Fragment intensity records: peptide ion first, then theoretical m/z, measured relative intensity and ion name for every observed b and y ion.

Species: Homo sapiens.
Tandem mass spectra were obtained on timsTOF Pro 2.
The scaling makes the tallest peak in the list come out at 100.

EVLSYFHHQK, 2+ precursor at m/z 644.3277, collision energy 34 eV
x=549.289 relInt=100 annotation=y4
x=859.421 relInt=80 annotation=y6
x=946.453 relInt=77 annotation=y7
x=275.171 relInt=71 annotation=y2
x=696.358 relInt=33 annotation=y5
x=412.230 relInt=32 annotation=y3
x=429.234 relInt=15 annotation=b4

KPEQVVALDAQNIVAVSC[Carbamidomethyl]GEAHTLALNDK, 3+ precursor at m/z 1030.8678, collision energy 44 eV
x=226.155 relInt=100 annotation=b2
x=753.420 relInt=100 annotation=b14²⁺
x=456.251 relInt=84 annotation=y8²⁺
x=703.886 relInt=79 annotation=b13²⁺
x=774.436 relInt=77 annotation=y7
x=560.304 relInt=69 annotation=y5
x=788.938 relInt=61 annotation=b15²⁺
x=842.920 relInt=46 annotation=y16²⁺
x=489.267 relInt=44 annotation=y4
x=582.325 relInt=34 annotation=b5
x=647.344 relInt=34 annotation=b12²⁺
x=355.198 relInt=18 annotation=b3
x=681.393 relInt=16 annotation=b6

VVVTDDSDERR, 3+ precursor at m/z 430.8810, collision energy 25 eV
x=546.749 relInt=100 annotation=y9²⁺
x=497.215 relInt=30 annotation=y8²⁺
x=389.178 relInt=28 annotation=y6²⁺
x=446.691 relInt=26 annotation=y7²⁺
x=331.664 relInt=25 annotation=y5²⁺
x=460.263 relInt=21 annotation=y3
x=596.284 relInt=18 annotation=y10²⁺
x=230.635 relInt=12 annotation=y3²⁺
x=331.220 relInt=12 annotation=y2
x=993.423 relInt=10 annotation=y8
x=629.314 relInt=4 annotation=b6
x=892.375 relInt=3 annotation=y7

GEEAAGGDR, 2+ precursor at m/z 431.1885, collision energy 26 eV
x=475.226 relInt=100 annotation=y5
x=546.263 relInt=81 annotation=y6
x=675.306 relInt=74 annotation=y7
x=404.189 relInt=47 annotation=y4
x=347.167 relInt=24 annotation=y3
x=387.151 relInt=17 annotation=b4
x=316.114 relInt=14 annotation=b3
x=804.348 relInt=12 annotation=y8
x=572.231 relInt=9 annotation=b7
x=458.188 relInt=3 annotation=b5

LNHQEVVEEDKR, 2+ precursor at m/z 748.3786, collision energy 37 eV
x=874.463 relInt=100 annotation=y7
x=820.431 relInt=82 annotation=b7
x=303.214 relInt=78 annotation=y2
x=676.326 relInt=68 annotation=y5
x=775.394 relInt=62 annotation=y6
x=365.193 relInt=53 annotation=b3
x=493.252 relInt=53 annotation=b4
x=418.241 relInt=50 annotation=y3
x=1003.505 relInt=50 annotation=y8
x=1193.543 relInt=47 annotation=b10
x=547.283 relInt=37 annotation=y4
x=721.363 relInt=37 annotation=b6
x=949.474 relInt=37 annotation=b8
x=622.294 relInt=17 annotation=b5

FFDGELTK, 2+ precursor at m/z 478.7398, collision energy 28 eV
x=662.336 relInt=100 annotation=y6
x=809.404 relInt=53 annotation=y7
x=361.245 relInt=33 annotation=y3
x=547.309 relInt=32 annotation=y5
x=596.235 relInt=15 annotation=b5
x=248.160 relInt=13 annotation=y2
x=410.171 relInt=12 annotation=b3
x=295.144 relInt=11 annotation=b2
x=490.287 relInt=3 annotation=y4